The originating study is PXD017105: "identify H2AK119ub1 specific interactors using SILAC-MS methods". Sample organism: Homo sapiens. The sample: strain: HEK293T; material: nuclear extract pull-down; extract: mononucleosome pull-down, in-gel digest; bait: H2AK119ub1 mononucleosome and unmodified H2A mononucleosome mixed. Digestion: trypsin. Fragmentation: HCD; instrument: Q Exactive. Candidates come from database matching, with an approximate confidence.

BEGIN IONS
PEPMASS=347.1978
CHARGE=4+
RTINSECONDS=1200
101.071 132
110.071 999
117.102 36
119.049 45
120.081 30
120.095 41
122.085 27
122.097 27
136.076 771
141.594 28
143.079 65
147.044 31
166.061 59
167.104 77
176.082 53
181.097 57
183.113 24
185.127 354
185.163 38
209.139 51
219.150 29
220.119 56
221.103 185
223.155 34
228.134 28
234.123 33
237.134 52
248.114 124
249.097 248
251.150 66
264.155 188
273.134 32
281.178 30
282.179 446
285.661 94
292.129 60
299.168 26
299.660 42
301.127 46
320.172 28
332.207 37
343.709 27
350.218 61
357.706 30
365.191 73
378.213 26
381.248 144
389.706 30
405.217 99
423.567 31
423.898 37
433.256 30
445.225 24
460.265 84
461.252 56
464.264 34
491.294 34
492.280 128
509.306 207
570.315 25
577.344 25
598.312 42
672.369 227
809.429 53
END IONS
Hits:
1) VQHVIHYQVPR(+10) | 0.99
Calculated monoisotopic mass: 1384.7603 Da
Cleavages seen: 9 of 10
Protein: ATP-dependent RNA helicase DDX24 (DDX24, Q9GZR7)
Organism: Homo sapiens
Precursor neutral mass: 1384.762 Da
Order not fixed by the main ion series: V1-Q2
Ion assignments:
mz,ion
101.071,imm(Q)
110.071,imm(H)
136.076,imm(Y)
141.594,y2++
185.127,y1
209.139,internal-HV-CO
223.155,internal-IH-CO
228.134,b2
237.134,internal-HV
251.150,internal-IH
273.134,internal-HY-CO
282.179,y2
292.129,internal-YQ
301.127,internal-HY
350.218,internal-HVI
357.706,b6++
365.191,b3
381.248,y3
405.217,y6++
464.264,b4
491.294,y4-H2O
492.280,y4-NH3
509.306,y4
577.344,b5
672.369,y5
809.429,y6